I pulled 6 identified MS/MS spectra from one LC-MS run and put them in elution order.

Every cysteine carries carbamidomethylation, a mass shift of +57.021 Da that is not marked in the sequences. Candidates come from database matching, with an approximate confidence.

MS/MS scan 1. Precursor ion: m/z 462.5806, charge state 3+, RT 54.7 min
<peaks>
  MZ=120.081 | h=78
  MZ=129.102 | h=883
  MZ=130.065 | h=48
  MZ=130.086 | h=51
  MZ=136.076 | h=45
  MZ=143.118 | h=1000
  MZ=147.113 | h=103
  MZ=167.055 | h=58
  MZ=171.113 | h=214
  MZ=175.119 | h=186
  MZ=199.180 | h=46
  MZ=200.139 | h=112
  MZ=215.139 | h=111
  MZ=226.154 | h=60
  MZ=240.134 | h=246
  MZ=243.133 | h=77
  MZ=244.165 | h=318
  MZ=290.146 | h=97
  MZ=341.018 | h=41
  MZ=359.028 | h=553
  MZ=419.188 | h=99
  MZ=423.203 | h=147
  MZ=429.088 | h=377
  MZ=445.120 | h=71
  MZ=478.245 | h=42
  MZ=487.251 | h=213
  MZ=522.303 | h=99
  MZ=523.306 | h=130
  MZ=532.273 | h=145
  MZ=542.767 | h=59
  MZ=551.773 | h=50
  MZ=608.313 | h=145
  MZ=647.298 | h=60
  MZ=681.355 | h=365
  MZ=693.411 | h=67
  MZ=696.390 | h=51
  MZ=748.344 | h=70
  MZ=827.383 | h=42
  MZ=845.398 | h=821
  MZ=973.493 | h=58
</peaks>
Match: GLLEKPTDLEDR
Confidence: 99%
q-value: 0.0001
Labelled peaks:
<peaks>
  MZ=120.081 | h=78 | id=?
  MZ=129.102 | h=883 | id=?
  MZ=130.065 | h=48 | id=?
  MZ=130.086 | h=51 | id=?
  MZ=136.076 | h=45 | id=?
  MZ=143.118 | h=1000 | id=a2
  MZ=147.113 | h=103 | id=?
  MZ=167.055 | h=58 | id=?
  MZ=171.113 | h=214 | id=b2
  MZ=175.119 | h=186 | id=y1
  MZ=199.180 | h=46 | id=?
  MZ=200.139 | h=112 | id=?
  MZ=215.139 | h=111 | id=int LE-CO
  MZ=226.154 | h=60 | id=int KP
  MZ=240.134 | h=246 | id=?
  MZ=243.133 | h=77 | id=int LE
  MZ=244.165 | h=318 | id=?
  MZ=290.146 | h=97 | id=y2
  MZ=341.018 | h=41 | id=?
  MZ=359.028 | h=553 | id=?
  MZ=419.188 | h=99 | id=y3
  MZ=423.203 | h=147 | id=y7++
  MZ=429.088 | h=377 | id=?
  MZ=445.120 | h=71 | id=?
  MZ=478.245 | h=42 | id=y8-H2O++
  MZ=487.251 | h=213 | id=y8++
  MZ=522.303 | h=99 | id=?
  MZ=523.306 | h=130 | id=?
  MZ=532.273 | h=145 | id=y4
  MZ=542.767 | h=59 | id=y9-H2O++
  MZ=551.773 | h=50 | id=y9++
  MZ=608.313 | h=145 | id=y10++
  MZ=647.298 | h=60 | id=y5
  MZ=681.355 | h=365 | id=?
  MZ=693.411 | h=67 | id=?
  MZ=696.390 | h=51 | id=?
  MZ=748.344 | h=70 | id=y6
  MZ=827.383 | h=42 | id=y7-H2O
  MZ=845.398 | h=821 | id=y7
  MZ=973.493 | h=58 | id=y8
</peaks>

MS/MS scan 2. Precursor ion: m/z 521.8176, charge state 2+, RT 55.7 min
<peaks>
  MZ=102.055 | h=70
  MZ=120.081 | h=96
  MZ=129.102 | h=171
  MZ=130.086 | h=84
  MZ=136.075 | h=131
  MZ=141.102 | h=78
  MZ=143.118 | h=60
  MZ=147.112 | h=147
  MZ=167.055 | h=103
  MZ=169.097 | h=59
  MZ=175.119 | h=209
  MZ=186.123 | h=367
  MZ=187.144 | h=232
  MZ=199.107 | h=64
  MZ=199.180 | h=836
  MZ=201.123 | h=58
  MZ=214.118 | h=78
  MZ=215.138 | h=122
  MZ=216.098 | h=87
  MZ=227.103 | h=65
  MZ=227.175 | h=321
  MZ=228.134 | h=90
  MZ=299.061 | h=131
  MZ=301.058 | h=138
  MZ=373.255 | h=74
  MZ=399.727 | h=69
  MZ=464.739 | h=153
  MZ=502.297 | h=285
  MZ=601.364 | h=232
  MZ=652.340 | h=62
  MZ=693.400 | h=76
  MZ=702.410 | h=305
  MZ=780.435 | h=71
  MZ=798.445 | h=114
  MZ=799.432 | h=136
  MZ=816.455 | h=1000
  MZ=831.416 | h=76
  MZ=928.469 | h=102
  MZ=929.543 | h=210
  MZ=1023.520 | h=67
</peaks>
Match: ILNTVEVVR
Confidence: 99%
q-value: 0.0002
Labelled peaks:
<peaks>
  MZ=102.055 | h=70 | id=imm. E
  MZ=120.081 | h=96 | id=?
  MZ=129.102 | h=171 | id=?
  MZ=130.086 | h=84 | id=?
  MZ=136.075 | h=131 | id=?
  MZ=141.102 | h=78 | id=?
  MZ=143.118 | h=60 | id=?
  MZ=147.112 | h=147 | id=?
  MZ=167.055 | h=103 | id=?
  MZ=169.097 | h=59 | id=?
  MZ=175.119 | h=209 | id=y1
  MZ=186.123 | h=367 | id=?
  MZ=187.144 | h=232 | id=?
  MZ=199.107 | h=64 | id=?
  MZ=199.180 | h=836 | id=a2
  MZ=201.123 | h=58 | id=int TV
  MZ=214.118 | h=78 | id=?
  MZ=215.138 | h=122 | id=?
  MZ=216.098 | h=87 | id=int NT
  MZ=227.103 | h=65 | id=?
  MZ=227.175 | h=321 | id=b2
  MZ=228.134 | h=90 | id=int LN
  MZ=299.061 | h=131 | id=?
  MZ=301.058 | h=138 | id=?
  MZ=373.255 | h=74 | id=y3
  MZ=399.727 | h=69 | id=y7-H2O++
  MZ=464.739 | h=153 | id=?
  MZ=502.297 | h=285 | id=y4
  MZ=601.364 | h=232 | id=y5
  MZ=652.340 | h=62 | id=?
  MZ=693.400 | h=76 | id=?
  MZ=702.410 | h=305 | id=y6
  MZ=780.435 | h=71 | id=?
  MZ=798.445 | h=114 | id=y7-H2O
  MZ=799.432 | h=136 | id=y7-NH3
  MZ=816.455 | h=1000 | id=y7
  MZ=831.416 | h=76 | id=?
  MZ=928.469 | h=102 | id=?
  MZ=929.543 | h=210 | id=y8
  MZ=1023.520 | h=67 | id=?
</peaks>

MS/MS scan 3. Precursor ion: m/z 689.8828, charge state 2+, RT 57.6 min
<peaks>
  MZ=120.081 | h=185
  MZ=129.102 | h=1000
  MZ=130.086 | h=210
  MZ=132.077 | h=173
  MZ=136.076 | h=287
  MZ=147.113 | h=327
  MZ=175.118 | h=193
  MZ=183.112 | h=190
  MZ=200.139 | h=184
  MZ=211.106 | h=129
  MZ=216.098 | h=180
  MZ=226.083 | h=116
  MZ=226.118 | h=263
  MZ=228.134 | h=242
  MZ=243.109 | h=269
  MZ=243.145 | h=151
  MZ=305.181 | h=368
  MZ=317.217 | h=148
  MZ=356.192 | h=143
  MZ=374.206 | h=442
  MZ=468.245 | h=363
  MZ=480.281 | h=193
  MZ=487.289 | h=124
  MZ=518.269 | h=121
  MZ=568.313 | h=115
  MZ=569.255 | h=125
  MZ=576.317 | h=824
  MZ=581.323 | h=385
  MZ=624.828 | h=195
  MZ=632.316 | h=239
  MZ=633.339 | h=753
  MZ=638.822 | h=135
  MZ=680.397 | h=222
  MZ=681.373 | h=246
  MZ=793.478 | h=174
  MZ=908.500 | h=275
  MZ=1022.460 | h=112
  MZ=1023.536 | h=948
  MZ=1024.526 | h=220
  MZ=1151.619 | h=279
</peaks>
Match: LNKDDLVLYSAK
Confidence: 99%
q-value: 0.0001
Labelled peaks:
<peaks>
  MZ=120.081 | h=185 | id=?
  MZ=129.102 | h=1000 | id=y1-H2O
  MZ=130.086 | h=210 | id=y1-NH3
  MZ=132.077 | h=173 | id=?
  MZ=136.076 | h=287 | id=imm. Y
  MZ=147.113 | h=327 | id=y1
  MZ=175.118 | h=193 | id=?
  MZ=183.112 | h=190 | id=?
  MZ=200.139 | h=184 | id=a2
  MZ=211.106 | h=129 | id=b2-NH3
  MZ=216.098 | h=180 | id=?
  MZ=226.083 | h=116 | id=?
  MZ=226.118 | h=263 | id=?
  MZ=228.134 | h=242 | id=b2
  MZ=243.109 | h=269 | id=?
  MZ=243.145 | h=151 | id=int NK
  MZ=305.181 | h=368 | id=y3
  MZ=317.217 | h=148 | id=?
  MZ=356.192 | h=143 | id=?
  MZ=374.206 | h=442 | id=?
  MZ=468.245 | h=363 | id=y4
  MZ=480.281 | h=193 | id=?
  MZ=487.289 | h=124 | id=?
  MZ=518.269 | h=121 | id=?
  MZ=568.313 | h=115 | id=?
  MZ=569.255 | h=125 | id=b5-NH3
  MZ=576.317 | h=824 | id=y10++
  MZ=581.323 | h=385 | id=y5
  MZ=624.828 | h=195 | id=y11-NH3++
  MZ=632.316 | h=239 | id=?
  MZ=633.339 | h=753 | id=y11++
  MZ=638.822 | h=135 | id=?
  MZ=680.397 | h=222 | id=y6
  MZ=681.373 | h=246 | id=p-NH3++
  MZ=793.478 | h=174 | id=y7
  MZ=908.500 | h=275 | id=y8
  MZ=1022.460 | h=112 | id=?
  MZ=1023.536 | h=948 | id=y9
  MZ=1024.526 | h=220 | id=?
  MZ=1151.619 | h=279 | id=y10
</peaks>

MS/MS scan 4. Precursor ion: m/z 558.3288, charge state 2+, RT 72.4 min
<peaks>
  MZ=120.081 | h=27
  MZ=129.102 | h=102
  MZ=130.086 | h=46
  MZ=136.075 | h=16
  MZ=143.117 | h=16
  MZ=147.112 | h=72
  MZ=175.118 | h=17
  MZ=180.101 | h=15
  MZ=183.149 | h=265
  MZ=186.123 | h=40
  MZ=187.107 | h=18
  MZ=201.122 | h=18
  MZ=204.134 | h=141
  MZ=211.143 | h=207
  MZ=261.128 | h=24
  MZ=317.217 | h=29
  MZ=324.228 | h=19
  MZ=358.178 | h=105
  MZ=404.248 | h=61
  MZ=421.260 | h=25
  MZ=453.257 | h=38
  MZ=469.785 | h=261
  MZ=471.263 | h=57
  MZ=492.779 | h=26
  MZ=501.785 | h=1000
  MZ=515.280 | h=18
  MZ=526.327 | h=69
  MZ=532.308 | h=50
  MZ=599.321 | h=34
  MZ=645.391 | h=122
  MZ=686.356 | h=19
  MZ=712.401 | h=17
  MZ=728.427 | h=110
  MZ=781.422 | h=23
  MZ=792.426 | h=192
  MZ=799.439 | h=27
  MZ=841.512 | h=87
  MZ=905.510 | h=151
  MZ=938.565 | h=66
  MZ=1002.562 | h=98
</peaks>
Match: IPLM[Oxidation]IQSLGK
Confidence: 99%
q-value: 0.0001
Labelled peaks:
<peaks>
  MZ=120.081 | h=27 | id=?
  MZ=129.102 | h=102 | id=y1-H2O
  MZ=130.086 | h=46 | id=y1-NH3
  MZ=136.075 | h=16 | id=?
  MZ=143.117 | h=16 | id=?
  MZ=147.112 | h=72 | id=y1
  MZ=175.118 | h=17 | id=?
  MZ=180.101 | h=15 | id=?
  MZ=183.149 | h=265 | id=a2
  MZ=186.123 | h=40 | id=y2-H2O
  MZ=187.107 | h=18 | id=y2-NH3
  MZ=201.122 | h=18 | id=int SL
  MZ=204.134 | h=141 | id=y2
  MZ=211.143 | h=207 | id=b2
  MZ=261.128 | h=24 | id=int LM[Oxidation]
  MZ=317.217 | h=29 | id=y3
  MZ=324.228 | h=19 | id=b3
  MZ=358.178 | h=105 | id=int PLM[Oxidation]
  MZ=404.248 | h=61 | id=y4
  MZ=421.260 | h=25 | id=y8-CH4SO++
  MZ=453.257 | h=38 | id=y8++
  MZ=469.785 | h=261 | id=y9-CH4SO++
  MZ=471.263 | h=57 | id=b4
  MZ=492.779 | h=26 | id=y9-H2O++
  MZ=501.785 | h=1000 | id=y9++
  MZ=515.280 | h=18 | id=y5-NH3
  MZ=526.327 | h=69 | id=p-CH4SO++
  MZ=532.308 | h=50 | id=y5
  MZ=599.321 | h=34 | id=int PLM[Oxidation]IQ
  MZ=645.391 | h=122 | id=y6
  MZ=686.356 | h=19 | id=int PLM[Oxidation]IQS
  MZ=712.401 | h=17 | id=b6
  MZ=728.427 | h=110 | id=y7-CH4SO
  MZ=781.422 | h=23 | id=b7-H2O
  MZ=792.426 | h=192 | id=y7
  MZ=799.439 | h=27 | id=b7
  MZ=841.512 | h=87 | id=y8-CH4SO
  MZ=905.510 | h=151 | id=y8
  MZ=938.565 | h=66 | id=y9-CH4SO
  MZ=1002.562 | h=98 | id=y9
</peaks>

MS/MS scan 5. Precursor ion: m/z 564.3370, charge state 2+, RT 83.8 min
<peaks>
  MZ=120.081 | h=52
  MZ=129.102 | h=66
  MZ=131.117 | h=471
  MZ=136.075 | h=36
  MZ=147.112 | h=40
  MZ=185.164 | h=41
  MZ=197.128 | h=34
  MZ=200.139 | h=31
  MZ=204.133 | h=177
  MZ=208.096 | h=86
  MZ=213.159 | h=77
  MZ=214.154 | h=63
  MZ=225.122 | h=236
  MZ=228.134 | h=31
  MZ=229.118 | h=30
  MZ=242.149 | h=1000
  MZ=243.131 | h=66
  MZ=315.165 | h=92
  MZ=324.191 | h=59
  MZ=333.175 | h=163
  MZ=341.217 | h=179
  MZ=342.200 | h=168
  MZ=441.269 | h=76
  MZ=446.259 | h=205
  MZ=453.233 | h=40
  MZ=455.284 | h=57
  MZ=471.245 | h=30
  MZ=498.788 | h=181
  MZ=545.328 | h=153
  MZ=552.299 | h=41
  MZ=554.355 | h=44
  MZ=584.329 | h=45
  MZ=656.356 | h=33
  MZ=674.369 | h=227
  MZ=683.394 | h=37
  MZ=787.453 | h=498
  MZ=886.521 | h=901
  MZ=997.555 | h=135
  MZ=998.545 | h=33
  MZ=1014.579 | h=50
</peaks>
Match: LQVLEVLEGK
Confidence: 99%
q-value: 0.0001
Labelled peaks:
<peaks>
  MZ=120.081 | h=52 | id=?
  MZ=129.102 | h=66 | id=y1-H2O
  MZ=131.117 | h=471 | id=?
  MZ=136.075 | h=36 | id=?
  MZ=147.112 | h=40 | id=y1
  MZ=185.164 | h=41 | id=int VL-CO
  MZ=197.128 | h=34 | id=?
  MZ=200.139 | h=31 | id=int QV-CO
  MZ=204.133 | h=177 | id=y2
  MZ=208.096 | h=86 | id=?
  MZ=213.159 | h=77 | id=int VL
  MZ=214.154 | h=63 | id=a2
  MZ=225.122 | h=236 | id=b2-NH3
  MZ=228.134 | h=31 | id=int QV
  MZ=229.118 | h=30 | id=int EV
  MZ=242.149 | h=1000 | id=b2
  MZ=243.131 | h=66 | id=int LE
  MZ=315.165 | h=92 | id=y3-H2O
  MZ=324.191 | h=59 | id=b3-NH3
  MZ=333.175 | h=163 | id=y3
  MZ=341.217 | h=179 | id=b3
  MZ=342.200 | h=168 | id=int VLE
  MZ=441.269 | h=76 | id=int VLEV
  MZ=446.259 | h=205 | id=y4
  MZ=453.233 | h=40 | id=?
  MZ=455.284 | h=57 | id=int LEVL
  MZ=471.245 | h=30 | id=int EVLE
  MZ=498.788 | h=181 | id=y9-H2O++
  MZ=545.328 | h=153 | id=y5
  MZ=552.299 | h=41 | id=?
  MZ=554.355 | h=44 | id=?
  MZ=584.329 | h=45 | id=?
  MZ=656.356 | h=33 | id=y6-H2O
  MZ=674.369 | h=227 | id=y6
  MZ=683.394 | h=37 | id=?
  MZ=787.453 | h=498 | id=y7
  MZ=886.521 | h=901 | id=y8
  MZ=997.555 | h=135 | id=y9-NH3
  MZ=998.545 | h=33 | id=?
  MZ=1014.579 | h=50 | id=y9
</peaks>

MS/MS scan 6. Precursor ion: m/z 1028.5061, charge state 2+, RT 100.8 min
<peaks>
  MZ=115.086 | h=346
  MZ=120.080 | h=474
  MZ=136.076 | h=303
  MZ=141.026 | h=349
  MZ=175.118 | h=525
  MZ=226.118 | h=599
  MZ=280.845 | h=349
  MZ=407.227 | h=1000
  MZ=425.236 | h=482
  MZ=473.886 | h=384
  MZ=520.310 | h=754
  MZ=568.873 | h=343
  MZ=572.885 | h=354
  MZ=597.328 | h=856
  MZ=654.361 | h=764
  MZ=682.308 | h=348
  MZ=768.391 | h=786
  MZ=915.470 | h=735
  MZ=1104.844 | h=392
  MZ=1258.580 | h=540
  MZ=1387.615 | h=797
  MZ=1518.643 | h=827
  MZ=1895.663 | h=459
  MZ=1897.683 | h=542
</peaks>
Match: [Gln->pyro-Glu]-QLLSLMEDDLFNGPPEVR
Confidence: 90%
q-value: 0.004
Labelled peaks:
<peaks>
  MZ=115.086 | h=346 | id=?
  MZ=120.080 | h=474 | id=imm. F
  MZ=136.076 | h=303 | id=?
  MZ=141.026 | h=349 | id=?
  MZ=175.118 | h=525 | id=y1
  MZ=226.118 | h=599 | id=?
  MZ=280.845 | h=349 | id=?
  MZ=407.227 | h=1000 | id=b4-H2O
  MZ=425.236 | h=482 | id=b4
  MZ=473.886 | h=384 | id=?
  MZ=520.310 | h=754 | id=b5-H2O
  MZ=568.873 | h=343 | id=?
  MZ=572.885 | h=354 | id=?
  MZ=597.328 | h=856 | id=y5
  MZ=654.361 | h=764 | id=y6
  MZ=682.308 | h=348 | id=?
  MZ=768.391 | h=786 | id=y7
  MZ=915.470 | h=735 | id=y8
  MZ=1104.844 | h=392 | id=?
  MZ=1258.580 | h=540 | id=y11
  MZ=1387.615 | h=797 | id=y12
  MZ=1518.643 | h=827 | id=?
  MZ=1895.663 | h=459 | id=?
  MZ=1897.683 | h=542 | id=?
</peaks>

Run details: Taxon: Marchantia polymorpha. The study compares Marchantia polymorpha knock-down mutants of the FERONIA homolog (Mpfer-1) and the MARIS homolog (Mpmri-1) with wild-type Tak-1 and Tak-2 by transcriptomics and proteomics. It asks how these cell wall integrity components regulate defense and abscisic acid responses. The sample: run type: fraction series; material: thallus with rhizoids; pooled conditions: Tak-1, Tak-2, Mpfer-1, Mpmri-1; extract: strong cation exchange fractionation; fraction: SCX fraction 7. The enzyme used for digestion was trypsin. Mass spectrometer Q Exactive Plus, fragmentation HCD.